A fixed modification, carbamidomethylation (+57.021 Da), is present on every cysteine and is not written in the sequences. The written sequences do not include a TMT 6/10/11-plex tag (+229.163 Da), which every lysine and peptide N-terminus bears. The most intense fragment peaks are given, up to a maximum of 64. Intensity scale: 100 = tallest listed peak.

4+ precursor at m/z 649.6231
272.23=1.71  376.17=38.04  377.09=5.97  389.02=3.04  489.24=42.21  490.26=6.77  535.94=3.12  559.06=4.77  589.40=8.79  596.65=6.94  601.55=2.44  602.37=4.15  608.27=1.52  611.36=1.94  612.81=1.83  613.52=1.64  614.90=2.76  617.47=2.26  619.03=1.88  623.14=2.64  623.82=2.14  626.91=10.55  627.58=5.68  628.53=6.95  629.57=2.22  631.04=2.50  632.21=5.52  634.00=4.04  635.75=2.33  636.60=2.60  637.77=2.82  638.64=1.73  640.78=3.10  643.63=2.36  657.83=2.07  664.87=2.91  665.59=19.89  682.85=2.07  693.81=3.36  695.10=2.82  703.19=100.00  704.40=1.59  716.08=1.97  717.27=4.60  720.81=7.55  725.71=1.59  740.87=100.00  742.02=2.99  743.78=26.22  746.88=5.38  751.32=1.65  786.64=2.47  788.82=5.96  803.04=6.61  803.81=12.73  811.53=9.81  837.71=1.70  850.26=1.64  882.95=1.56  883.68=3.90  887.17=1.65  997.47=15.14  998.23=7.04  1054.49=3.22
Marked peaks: y(1) +K at 376.17; y(2) +L at 489.24; y(3) +I at 602.37; y(4) +D at 717.27; b(10)++ at 682.85; b(12)++ +GA at 746.88; b(16)++ at 997.47; y(13)++ or b(13)++ at 803.81; y(1) iso1 at 377.09; y(2) iso1 at 490.26
Sequences that fit:
1) IWHPNISSVTGAICLDILK	99%
Chemical formula: C113[13C]8H197N27[15N]2O31S | Precursor error: -1.0 ppm | Share of listed intensity explained: 25% | Backbone bonds with an ion: 6 of 18 | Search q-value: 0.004 | Protein match: Ubiquitin-conjugating enzyme E2 K (Ube2k, P61087) | Protein's organism: Mus musculus | Measured neutral mass: 2594.463 Da | Residues whose order the peaks leave open: I1-T10, G11-A12, I13-L15

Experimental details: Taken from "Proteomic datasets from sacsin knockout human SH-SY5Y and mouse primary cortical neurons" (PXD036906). Biological source: Mus musculus. Proteins were proteolysed with trypsin. The technique used to fragment the peptides was CID. Fragment m/z values are accurate only to about 0.5.